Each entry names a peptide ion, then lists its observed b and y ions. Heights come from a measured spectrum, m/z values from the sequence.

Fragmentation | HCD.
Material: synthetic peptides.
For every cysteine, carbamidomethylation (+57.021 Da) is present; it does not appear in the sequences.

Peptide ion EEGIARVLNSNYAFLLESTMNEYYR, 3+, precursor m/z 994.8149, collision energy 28
175.1190; 32 = y1,
338.1823; 20 = y2,
501.2456; 18 = y3,
592.3069; 7 = b11++,
630.2882; 13 = y4,
656.3362; 10 = b6,
673.8386; 61 = b12++,
709.3572; 87 = b13++,
744.3311; 47 = y5,
755.4046; 8 = b7,
782.8914; 47 = b14++,
839.4334; 32 = b15++,
868.4887; 13 = b8,
875.3716; 48 = y6,
895.9754; 12 = b16++,
960.4967; 13 = b17++,
976.4193; 47 = y7,
982.5316; 19 = b9,
1063.4513; 100 = y8,
1183.6066; 20 = b11,
1192.4939; 98 = y9,
1305.5780; 86 = y10,
1417.7070; 33 = b13,
1418.6620; 45 = y11,
1564.7754; 19 = b14,
1565.7305; 37 = y12,
1677.8595; 10 = b15

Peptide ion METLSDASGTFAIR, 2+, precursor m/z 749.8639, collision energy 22
175.1190; 12 = y1,
261.0904; 33 = b2,
288.2030; 5 = y2,
362.1380; 34 = b3,
475.2221; 15 = b4,
506.3085; 13 = y4,
562.2542; 9 = b5,
619.8224; 21 = y12++,
664.3777; 33 = y6,
677.2811; 8 = b6,
684.3437; 8 = y13++,
748.3182; 11 = b7,
751.4097; 51 = y7,
822.4468; 24 = y8,
835.3502; 10 = b8,
937.4738; 43 = y9,
1024.5059; 100 = y10,
1137.5898; 30 = y11,
1238.6376; 42 = y12

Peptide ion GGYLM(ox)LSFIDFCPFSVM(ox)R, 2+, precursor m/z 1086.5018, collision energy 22
175.1190; 13 = y1,
278.1135; 19 = b3,
322.1544; 22 = y2,
391.1976; 12 = b4,
421.2228; 12 = y3,
508.2548; 27 = y4,
538.2330; 34 = b5,
651.3171; 39 = b6,
738.3491; 22 = b7,
752.3760; 92 = y6,
885.4175; 23 = b8,
891.4066; 7 = y14++,
912.4066; 46 = y7,
947.9487; 3 = y15++,
998.5016; 29 = b9,
1059.4750; 39 = y8,
1113.5286; 9 = b10,
1174.5020; 100 = y9,
1260.5969; 13 = b11,
1287.5861; 63 = y10,
1420.6276; 15 = b12,
1434.6544; 50 = y11,
1521.6865; 72 = y12,
1634.7705; 28 = y13,
1664.7488; 2 = b14,
1781.8059; 9 = y14

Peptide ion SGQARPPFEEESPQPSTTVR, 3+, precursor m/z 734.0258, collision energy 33
145.0608; 3 = b2,
175.1190; 6 = y1,
273.1194; 6 = b3,
274.1874; 1 = y2,
299.1588; 1 = b6++,
330.6874; 8 = y6++,
344.1565; 3 = b4,
347.6852; 2 = b7++,
375.2350; 2 = y3,
443.2431; 16 = y8++,
476.2827; 4 = y4,
485.7407; 6 = b9++,
486.7591; 4 = y9++,
500.2576; 27 = b5,
550.2620; 7 = b10++,
563.3148; 6 = y5,
614.7833; 7 = b11++,
658.2993; 6 = b12++,
660.3675; 100 = y6,
770.8550; 2 = b14++,
788.4261; 10 = y7,
841.4315; 9 = b8,
850.9099; 3 = y15++,
885.4789; 57 = y8,
928.9605; 2 = y16++,
964.4791; 5 = y17++,
970.4741; 13 = b9,
972.5109; 17 = y9,
1099.5167; 12 = b10,
1101.5535; 5 = y10,
1228.5593; 13 = b11,
1230.5961; 6 = y11,
1315.5913; 19 = b12,
1540.7026; 2 = b14

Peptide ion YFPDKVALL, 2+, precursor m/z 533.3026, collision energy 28
132.1019; 7 = y1,
245.1860; 4 = y2,
311.1390; 25 = b2,
316.2231; 1 = y3,
378.2367; 73 = y7++,
411.2133; 1 = b7++,
415.2915; 1 = y4,
451.7709; 6 = y8++,
467.7553; 1 = b8++,
543.3865; 3 = y5,
658.4134; 4 = y6,
750.3821; 1 = b6,
755.4662; 100 = y7,
821.4192; 3 = b7,
902.5346; 2 = y8,
934.5033; 3 = b8

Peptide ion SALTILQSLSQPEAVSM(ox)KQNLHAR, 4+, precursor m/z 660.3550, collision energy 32
159.0764; 12 = b2,
175.1190; 5 = y1,
246.1561; 4 = y2,
272.1605; 11 = b3,
373.2082; 15 = b4,
383.2150; 7 = y3,
400.5486; 1 = y10+++,
433.7514; 1 = y7++,
486.2922; 8 = b5,
496.2990; 3 = y4,
499.5928; 25 = y13+++,
507.2691; 1 = y8++,
542.2790; 1 = y14+++,
550.7851; 10 = y9++,
571.2897; 1 = y15+++,
599.3763; 5 = b6,
600.3193; 6 = y10++,
608.9844; 1 = y16+++,
610.3420; 5 = y5,
635.8379; 16 = y11++,
680.6812; 1 = y18+++,
700.3592; 6 = y12++,
718.3759; 4 = y19+++,
727.4349; 2 = b7,
738.4006; 8 = y6,
748.8856; 100 = y13++,
798.4213; 1 = b22+++,
812.9149; 4 = y14++,
814.4669; 3 = b8,
856.4308; 22 = y15++,
866.4955; 5 = y7,
912.9729; 7 = y16++,
956.4889; 23 = y17++,
1013.5309; 2 = y8,
1020.5182; 4 = y18++,
1077.0602; 3 = y19++,
1100.5630; 7 = y9,
1199.6313; 2 = y10,
1270.6685; 1 = y11,
1496.7638; 4 = y13

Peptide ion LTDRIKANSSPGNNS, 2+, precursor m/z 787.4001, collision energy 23
488.2100; 100 = y5,
575.2420; 14 = y6,
599.3511; 10 = b5,
622.8207; 17 = y12++,
677.8573; 32 = b13++,
727.4461; 18 = b6,
734.8788; 49 = b14++,
776.3170; 11 = y8,
798.4832; 10 = b7,
847.3541; 14 = y9,
912.5261; 10 = b8,
975.4490; 8 = y10,
999.5582; 7 = b9,
1086.5902; 51 = b10

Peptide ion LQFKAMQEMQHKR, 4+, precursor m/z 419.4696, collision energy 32
175.1190; 75 = y1,
220.6400; 16 = y3++,
242.1499; 21 = b2,
284.6693; 2 = y4++,
294.6788; 1 = b5++,
303.2139; 48 = y2,
350.1896; 26 = y5++,
414.7109; 11 = y6++,
429.5534; 17 = y10+++,
440.2728; 74 = y3,
478.5762; 11 = y11+++,
478.7402; 18 = y7++,
521.2624; 1 = y12+++,
544.2604; 50 = y8++,
568.3314; 61 = y4,
579.7790; 100 = y9++,
643.8265; 41 = y10++,
699.3719; 50 = y5,
717.3607; 9 = y11++,
828.4145; 43 = y6,
956.4731; 24 = y7,
1087.5135; 6 = y8,
1158.5507; 5 = y9

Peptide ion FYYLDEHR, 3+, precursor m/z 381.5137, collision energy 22
156.5926; 2 = y2++,
175.1190; 7 = y1,
221.1139; 6 = y3++,
278.6273; 4 = y4++,
311.1390; 12 = b2,
312.1779; 12 = y2,
335.1694; 20 = y5++,
416.7010; 100 = y6++,
441.2205; 13 = y3,
474.2024; 3 = b3,
498.2327; 49 = y7++,
556.2474; 70 = y4,
669.3315; 48 = y5,
702.3134; 1 = b5,
832.3948; 7 = y6

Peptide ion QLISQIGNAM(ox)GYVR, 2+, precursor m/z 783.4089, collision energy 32
175.1190; 19 = y1,
242.1499; 83 = b2,
274.1874; 10 = y2,
355.2340; 48 = b3,
413.6974; 1 = y7++,
437.2507; 3 = y3,
442.2082; 1 = y8++,
442.2660; 11 = b4,
494.2722; 17 = y4,
498.7502; 3 = y9++,
570.3246; 9 = b5,
641.3076; 12 = y5,
683.4086; 2 = b6,
712.3447; 13 = y6,
740.4301; 1 = b7,
826.3876; 13 = y7,
883.4091; 100 = y8,
925.5101; 1 = b9,
996.4931; 44 = y9,
1124.5518; 16 = y10,
1129.5670; 3 = b11,
1211.5837; 60 = y11,
1324.6678; 23 = y12,
1437.7518; 1 = y13

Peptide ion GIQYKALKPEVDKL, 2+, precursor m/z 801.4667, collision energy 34
171.1128; 41 = b2,
260.1969; 37 = y2,
299.1714; 100 = b3,
375.2238; 21 = y3,
462.2347; 16 = b4,
474.2922; 10 = y4,
506.8055; 2 = y9++,
564.8242; 1 = b10++,
570.8530; 4 = y10++,
590.3297; 6 = b5,
603.3348; 3 = y5,
614.3585; 1 = b11++,
652.3846; 5 = y11++,
661.3668; 32 = b6,
671.8719; 7 = b12++,
700.3876; 70 = y6,
716.4139; 6 = y12++,
735.9194; 12 = b13++,
772.9560; 1 = y13++,
774.4509; 22 = b7,
828.4825; 23 = y7,
902.5458; 6 = b8,
941.5666; 13 = y8,
999.5986; 1 = b9,
1012.6037; 30 = y9,
1128.6411; 4 = b10,
1140.6987; 21 = y10,
1227.7096; 6 = b11,
1303.7620; 16 = y11,
1342.7366; 5 = b12,
1431.8206; 2 = y12

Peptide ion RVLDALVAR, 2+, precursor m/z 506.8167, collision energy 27
175.1190; 31 = y1,
246.1561; 2 = y2,
334.7081; 2 = b6++,
345.2245; 3 = y3,
369.2609; 3 = b3,
384.2423; 3 = b7++,
484.2878; 100 = b4,
529.3456; 100 = y5,
555.3250; 7 = b5,
644.3726; 7 = y6,
668.4090; 19 = b6,
757.4567; 15 = y7,
767.4774; 21 = b7,
838.5145; 32 = b8,
856.5251; 24 = y8

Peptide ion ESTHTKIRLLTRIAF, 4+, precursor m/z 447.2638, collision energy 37
166.0863; 99 = y1,
237.1234; 14 = y2,
368.2414; 5 = y9+++,
490.3085; 37 = y12+++,
495.3164; 14 = y8++,
506.3085; 12 = y4,
523.9911; 10 = y13+++,
551.8584; 45 = y9++,
553.0018; 9 = y14+++,
615.9059; 41 = y10++,
640.8697; 5 = b11++,
666.4297; 100 = y11++,
720.4403; 10 = y6,
734.9592; 25 = y12++,
833.5244; 10 = y7